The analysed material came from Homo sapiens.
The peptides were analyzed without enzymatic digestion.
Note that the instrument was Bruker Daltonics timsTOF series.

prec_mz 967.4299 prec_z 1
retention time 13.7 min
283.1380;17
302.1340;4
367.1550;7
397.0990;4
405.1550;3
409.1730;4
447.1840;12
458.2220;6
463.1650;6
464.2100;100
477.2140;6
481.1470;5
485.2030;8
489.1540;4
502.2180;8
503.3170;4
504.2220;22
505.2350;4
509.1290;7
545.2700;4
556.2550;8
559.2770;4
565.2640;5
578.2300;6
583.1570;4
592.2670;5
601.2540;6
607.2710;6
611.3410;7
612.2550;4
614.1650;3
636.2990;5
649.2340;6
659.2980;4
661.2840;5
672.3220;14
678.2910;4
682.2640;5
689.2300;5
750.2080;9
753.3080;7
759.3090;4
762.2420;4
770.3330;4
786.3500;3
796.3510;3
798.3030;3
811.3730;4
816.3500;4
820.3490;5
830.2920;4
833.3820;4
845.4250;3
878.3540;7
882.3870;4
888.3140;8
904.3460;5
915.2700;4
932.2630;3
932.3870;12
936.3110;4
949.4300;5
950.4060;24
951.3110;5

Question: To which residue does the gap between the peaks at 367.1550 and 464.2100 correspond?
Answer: It works out to 97.0550, which fits proline (P) (residue mass 97.0528).

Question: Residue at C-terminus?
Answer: Tyrosine, i.e. Y.

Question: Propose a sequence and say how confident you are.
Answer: TTSDVPANY
Assignment confidence: confident

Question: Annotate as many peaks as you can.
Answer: int(PAN) 283.1380, int(SDV) 302.1340, y3 367.1550, b4 405.1550, y4-17 447.1840, y4 464.2100, b5 504.2220, b8 786.3500